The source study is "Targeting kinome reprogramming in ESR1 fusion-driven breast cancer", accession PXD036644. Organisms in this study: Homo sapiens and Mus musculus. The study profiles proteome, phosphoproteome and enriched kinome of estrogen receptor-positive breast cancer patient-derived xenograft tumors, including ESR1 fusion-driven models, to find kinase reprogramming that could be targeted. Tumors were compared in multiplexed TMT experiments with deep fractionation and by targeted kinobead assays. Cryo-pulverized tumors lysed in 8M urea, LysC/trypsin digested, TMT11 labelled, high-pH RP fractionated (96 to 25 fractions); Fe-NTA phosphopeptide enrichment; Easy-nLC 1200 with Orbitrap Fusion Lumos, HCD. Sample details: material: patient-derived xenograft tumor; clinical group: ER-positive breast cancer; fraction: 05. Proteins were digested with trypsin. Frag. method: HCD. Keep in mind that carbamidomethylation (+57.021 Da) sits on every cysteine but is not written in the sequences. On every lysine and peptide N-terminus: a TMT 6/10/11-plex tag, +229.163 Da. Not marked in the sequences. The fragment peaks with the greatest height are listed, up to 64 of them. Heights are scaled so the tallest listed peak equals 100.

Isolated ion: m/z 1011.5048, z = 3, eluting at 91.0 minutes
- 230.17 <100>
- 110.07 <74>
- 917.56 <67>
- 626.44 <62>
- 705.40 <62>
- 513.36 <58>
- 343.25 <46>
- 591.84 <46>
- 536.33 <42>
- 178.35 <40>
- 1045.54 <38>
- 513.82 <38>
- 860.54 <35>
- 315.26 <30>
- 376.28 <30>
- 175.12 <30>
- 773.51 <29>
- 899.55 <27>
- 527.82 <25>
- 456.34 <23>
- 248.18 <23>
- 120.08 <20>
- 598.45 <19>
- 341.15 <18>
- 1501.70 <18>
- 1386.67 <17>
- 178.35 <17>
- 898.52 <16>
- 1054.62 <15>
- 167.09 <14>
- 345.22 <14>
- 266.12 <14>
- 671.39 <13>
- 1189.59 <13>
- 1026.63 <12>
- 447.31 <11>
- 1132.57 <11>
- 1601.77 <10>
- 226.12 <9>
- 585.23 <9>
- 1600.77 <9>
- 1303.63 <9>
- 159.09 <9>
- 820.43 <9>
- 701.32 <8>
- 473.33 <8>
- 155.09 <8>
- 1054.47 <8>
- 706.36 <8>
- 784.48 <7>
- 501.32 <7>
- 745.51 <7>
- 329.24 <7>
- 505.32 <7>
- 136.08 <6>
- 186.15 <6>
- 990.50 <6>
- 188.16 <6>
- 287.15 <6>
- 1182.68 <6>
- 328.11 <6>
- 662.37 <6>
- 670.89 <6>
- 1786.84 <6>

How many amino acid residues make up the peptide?
It contains 25 residues.

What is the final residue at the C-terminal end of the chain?
R = arginine.

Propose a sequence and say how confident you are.
IIGIFSGHQWVDM(ox)NGSPQDFNVAVR (good, 90%)

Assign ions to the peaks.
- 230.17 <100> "cleaved tag"
- 110.07 <74> "imm(H)"
- 917.56 <67> "b7+"
- 626.44 <62> "b4+"
- 705.40 <62> "y6+"
- 513.36 <58> "b3+"
- 343.25 <46> "b1+"
- 591.84 <46> "b9++"
- 536.33 <42> "?"
- 178.35 <40> "?"
- 1045.54 <38> "y9+"
- 513.82 <38> "?"
- 860.54 <35> "b6+"
- 315.26 <30> "a1+"
- 376.28 <30> "?"
- 175.12 <30> "y1+"
- 773.51 <29> "b5+"
- 899.55 <27> "b7-H2O+"
- 527.82 <25> "b8++"
- 456.34 <23> "b2+"
- 248.18 <23> "?"
- 120.08 <20> "imm(F)"
- 598.45 <19> "a4+"
- 341.15 <18> "int. PQD"
- 1501.70 <18> "y14-CH4SO+"
- 1386.67 <17> "y13-CH4SO+"
- 178.35 <17> "?"
- 898.52 <16> "?"
- 1054.62 <15> "b8+"
- 167.09 <14> "?"
- 345.22 <14> "y3+"
- 266.12 <14> "int. HQ"
- 671.39 <13> "?"
- 1189.59 <13> "y11+"
- 1026.63 <12> "a8+"
- 447.31 <11> "?"
- 1132.57 <11> "y10+"
- 1601.77 <10> "y15-CH4SO+ isotope"
- 226.12 <9> "int. PQ"
- 585.23 <9> "?"
- 1600.77 <9> "y15-CH4SO+"
- 1303.63 <9> "y12+"
- 159.09 <9> "imm(W)"
- 820.43 <9> "y7+"
- 701.32 <8> "int. PQDFNV"
- 473.33 <8> "?"
- 155.09 <8> "?"
- 1054.47 <8> "?"
- 706.36 <8> "?"
- 784.48 <7> "?"
- 501.32 <7> "?"
- 745.51 <7> "a5+"
- 329.24 <7> "?"
- 505.32 <7> "?"
- 136.08 <6> "?"
- 186.15 <6> "?"
- 990.50 <6> "?"
- 188.16 <6> "?"
- 287.15 <6> "?"
- 1182.68 <6> "b9+"
- 328.11 <6> "?"
- 662.37 <6> "?"
- 670.89 <6> "?"
- 1786.84 <6> "y16-CH4SO+"

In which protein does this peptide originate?
Serine protease 23 (PRSS23, O95084, Homo sapiens), residues 336 to 360; the same sequence is also encoded elsewhere (other genes: 1).

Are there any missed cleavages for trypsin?
Zero missed sites.